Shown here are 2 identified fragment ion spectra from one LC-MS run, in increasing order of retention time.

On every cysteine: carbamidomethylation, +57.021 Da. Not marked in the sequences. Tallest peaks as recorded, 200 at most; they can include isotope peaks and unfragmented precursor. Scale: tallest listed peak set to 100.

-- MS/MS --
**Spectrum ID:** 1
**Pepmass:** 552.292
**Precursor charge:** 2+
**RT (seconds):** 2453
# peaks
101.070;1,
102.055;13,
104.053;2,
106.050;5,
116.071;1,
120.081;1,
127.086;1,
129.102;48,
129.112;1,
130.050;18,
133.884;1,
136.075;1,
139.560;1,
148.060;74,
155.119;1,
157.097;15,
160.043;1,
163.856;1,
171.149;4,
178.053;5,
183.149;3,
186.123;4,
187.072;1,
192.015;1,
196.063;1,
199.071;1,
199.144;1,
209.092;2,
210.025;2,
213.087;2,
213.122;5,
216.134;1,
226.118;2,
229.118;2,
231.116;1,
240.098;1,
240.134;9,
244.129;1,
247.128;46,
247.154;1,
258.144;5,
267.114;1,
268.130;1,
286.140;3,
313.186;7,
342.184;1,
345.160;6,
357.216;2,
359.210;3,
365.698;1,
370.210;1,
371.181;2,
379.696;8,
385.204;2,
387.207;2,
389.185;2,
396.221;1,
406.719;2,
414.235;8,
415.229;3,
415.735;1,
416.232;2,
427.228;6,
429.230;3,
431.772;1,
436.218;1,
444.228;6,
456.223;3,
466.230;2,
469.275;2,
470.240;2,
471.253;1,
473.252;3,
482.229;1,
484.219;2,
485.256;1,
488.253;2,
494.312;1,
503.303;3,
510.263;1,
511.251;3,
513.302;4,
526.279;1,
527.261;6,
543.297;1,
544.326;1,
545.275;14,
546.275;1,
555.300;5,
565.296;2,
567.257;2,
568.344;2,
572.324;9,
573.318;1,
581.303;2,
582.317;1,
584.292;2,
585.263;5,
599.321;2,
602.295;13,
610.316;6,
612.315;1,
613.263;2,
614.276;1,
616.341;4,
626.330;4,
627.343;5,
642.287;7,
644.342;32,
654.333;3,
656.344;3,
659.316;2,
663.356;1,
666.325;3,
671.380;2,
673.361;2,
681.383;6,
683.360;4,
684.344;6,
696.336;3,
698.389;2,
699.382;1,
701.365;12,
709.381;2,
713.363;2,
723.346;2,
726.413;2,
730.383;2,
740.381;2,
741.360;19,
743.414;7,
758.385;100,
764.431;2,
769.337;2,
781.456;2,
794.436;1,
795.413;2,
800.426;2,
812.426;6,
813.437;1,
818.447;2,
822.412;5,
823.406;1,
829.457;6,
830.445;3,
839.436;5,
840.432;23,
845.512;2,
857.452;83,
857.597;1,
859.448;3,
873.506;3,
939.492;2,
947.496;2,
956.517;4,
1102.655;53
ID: GVEKMVNVVE (confident, 98%)
Modifications: none
Peak annotations: 148.060 (y1), 247.128 (y2), 818.447 (y7), 157.097 (b2), 286.140 (b3), 414.235 (b4), 545.275 (b5), 644.342 (b6), 758.385 (b7), 379.696 (b7^2+), 857.452 (b8), 429.230 (b8^2+), 956.517 (b9), 130.050 (y1-H2O), 229.118 (y2-H2O), 800.426 (y7-H2O), 268.130 (b3-H2O), 396.221 (b4-H2O), 527.261 (b5-H2O), 626.330 (b6-H2O), 740.381 (b7-H2O), 741.360 (b7-NH3), 371.181 (b7-NH3^2+), 839.436 (b8-H2O), 840.432 (b8-NH3), 939.492 (b9-NH3), 129.102 (a2), 258.144 (a3), 829.457 (a8), 171.149 (int VV-CO), 199.144 (int VV), 231.116 (int MV), 313.186 (int VNV), 345.160 (int MVN), 359.210 (int KMV), 389.185 (int EKM), 444.228 (int MVNV), 473.252 (int KMVN), 488.253 (int VEKM), 102.055 (immonium E), 104.053 (immonium M), 546.275 (b5 isotope)

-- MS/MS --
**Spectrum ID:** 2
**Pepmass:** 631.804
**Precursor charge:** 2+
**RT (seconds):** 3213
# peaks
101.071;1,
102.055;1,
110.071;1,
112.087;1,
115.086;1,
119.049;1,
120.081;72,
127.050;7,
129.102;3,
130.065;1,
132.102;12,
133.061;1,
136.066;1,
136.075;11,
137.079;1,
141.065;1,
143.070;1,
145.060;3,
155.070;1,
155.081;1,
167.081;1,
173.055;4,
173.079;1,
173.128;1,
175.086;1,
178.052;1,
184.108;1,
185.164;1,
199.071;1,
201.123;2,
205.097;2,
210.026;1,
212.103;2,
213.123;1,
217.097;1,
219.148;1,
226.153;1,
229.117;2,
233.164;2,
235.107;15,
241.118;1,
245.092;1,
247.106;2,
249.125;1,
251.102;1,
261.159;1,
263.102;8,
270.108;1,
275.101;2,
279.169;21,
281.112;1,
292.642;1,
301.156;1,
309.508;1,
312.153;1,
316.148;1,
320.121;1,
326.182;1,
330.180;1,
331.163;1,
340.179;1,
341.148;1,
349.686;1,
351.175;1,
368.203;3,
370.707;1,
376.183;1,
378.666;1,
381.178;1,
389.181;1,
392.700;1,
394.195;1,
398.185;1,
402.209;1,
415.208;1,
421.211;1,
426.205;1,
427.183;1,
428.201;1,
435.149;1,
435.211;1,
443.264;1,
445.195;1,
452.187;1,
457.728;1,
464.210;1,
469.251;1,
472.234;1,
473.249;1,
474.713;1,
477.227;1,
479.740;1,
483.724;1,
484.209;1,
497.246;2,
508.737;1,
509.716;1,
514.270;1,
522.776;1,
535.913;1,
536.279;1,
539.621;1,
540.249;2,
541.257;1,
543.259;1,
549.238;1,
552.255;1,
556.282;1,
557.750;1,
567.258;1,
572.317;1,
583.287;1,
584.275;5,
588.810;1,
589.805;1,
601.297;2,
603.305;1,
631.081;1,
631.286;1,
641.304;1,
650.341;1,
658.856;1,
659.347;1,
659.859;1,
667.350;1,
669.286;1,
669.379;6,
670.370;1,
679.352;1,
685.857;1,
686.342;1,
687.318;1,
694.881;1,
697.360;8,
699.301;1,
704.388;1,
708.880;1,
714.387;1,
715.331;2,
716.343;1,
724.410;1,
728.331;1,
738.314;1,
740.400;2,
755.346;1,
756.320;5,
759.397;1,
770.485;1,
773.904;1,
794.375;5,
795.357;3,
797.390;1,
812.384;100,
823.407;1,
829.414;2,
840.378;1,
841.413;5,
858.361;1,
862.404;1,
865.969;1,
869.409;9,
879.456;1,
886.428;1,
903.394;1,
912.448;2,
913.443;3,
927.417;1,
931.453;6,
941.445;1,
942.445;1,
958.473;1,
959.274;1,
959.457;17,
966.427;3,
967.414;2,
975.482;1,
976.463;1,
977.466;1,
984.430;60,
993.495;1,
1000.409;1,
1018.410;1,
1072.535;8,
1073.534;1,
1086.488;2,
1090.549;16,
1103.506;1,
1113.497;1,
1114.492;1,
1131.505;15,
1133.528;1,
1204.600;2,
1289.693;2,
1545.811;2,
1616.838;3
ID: GDPNRESLDFL (confident, 98%)
Modifications: none
Peak annotations: 132.102 (y1), 279.169 (y2), 394.195 (y3), 879.456 (y7), 993.495 (y8), 497.246 (y8^2+), 1090.549 (y9), 173.055 (b2), 270.108 (b3), 540.249 (b5), 669.286 (b6), 756.320 (b7), 378.666 (b7^2+), 869.409 (b8), 435.211 (b8^2+), 984.430 (b9), 1131.505 (b10), 261.159 (y2-H2O), 376.183 (y3-H2O), 975.482 (y8-H2O), 976.463 (y8-NH3), 1072.535 (y9-H2O), 738.314 (b7-H2O), 426.205 (b8-H2O^2+), 966.427 (b9-H2O), 967.414 (b9-NH3), 484.209 (b9-NH3^2+), 1113.497 (b10-H2O), 145.060 (a2), 728.331 (a7), 841.413 (a8), 1103.506 (a10), 173.128 (int SL-CO), 184.108 (int PN-CO), 201.123 (int SL), 212.103 (int PN), 229.117 (int LD), 235.107 (int DF-CO), 263.102 (int DF), 316.148 (int SLD), 368.203 (int PNR), 584.275 (int PNRES), 697.360 (int PNRESL), 102.055 (immonium E), 112.087 (immonium R-NH3), 120.081 (immonium F), 541.257 (b5 isotope), 977.466 (y8-NH3 isotope), 1073.534 (y9-H2O isotope), 1114.492 (b10-H2O isotope)

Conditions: The study's record names Homo sapiens and Mus musculus. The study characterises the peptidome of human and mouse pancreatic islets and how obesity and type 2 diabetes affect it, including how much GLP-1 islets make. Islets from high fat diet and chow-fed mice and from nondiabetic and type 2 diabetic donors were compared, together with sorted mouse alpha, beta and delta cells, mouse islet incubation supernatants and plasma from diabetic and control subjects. There was no protease digestion in this experiment. Instrument | Q Exactive.